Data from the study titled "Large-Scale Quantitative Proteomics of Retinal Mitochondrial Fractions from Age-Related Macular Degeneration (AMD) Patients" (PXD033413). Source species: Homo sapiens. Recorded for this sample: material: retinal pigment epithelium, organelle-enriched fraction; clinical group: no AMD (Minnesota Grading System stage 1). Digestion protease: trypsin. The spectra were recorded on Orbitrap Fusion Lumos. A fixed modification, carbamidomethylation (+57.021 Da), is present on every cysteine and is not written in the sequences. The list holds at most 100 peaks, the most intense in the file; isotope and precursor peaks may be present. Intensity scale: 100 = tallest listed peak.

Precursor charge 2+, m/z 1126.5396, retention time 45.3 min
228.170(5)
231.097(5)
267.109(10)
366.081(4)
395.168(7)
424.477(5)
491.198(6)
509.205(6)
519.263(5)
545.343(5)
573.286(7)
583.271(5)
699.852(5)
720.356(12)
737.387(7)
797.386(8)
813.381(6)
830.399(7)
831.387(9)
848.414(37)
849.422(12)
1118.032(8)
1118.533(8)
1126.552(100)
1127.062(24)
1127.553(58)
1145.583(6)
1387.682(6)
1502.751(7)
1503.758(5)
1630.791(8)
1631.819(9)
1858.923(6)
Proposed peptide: EHQNIQDLEIENEDLKER
Match confidence: 90%
Modifications: none
Formula: C93H150N28O37
Monoisotopic mass: 2251.0717 Da
Precursor mass error: -3.1 ppm
Matched intensity: 21%
From protein: Uveal autoantigen with coiled-coil domains and ankyrin repeats (UACA, Q9BZF9)
Species: Homo sapiens
Neutral mass: 2251.065 Da
Peak identities: 267.109 b2, 1118.032 parent-NH3++, 1630.791 y13, 1118.533 parent-NH3++ isotope, 395.168 b3, 573.286 y9++, 1502.751 y12, 1145.583 y9, 1387.682 y11, 509.205 b4, 491.198 b4-H2O, 1503.758 y12 isotope, 545.343 y4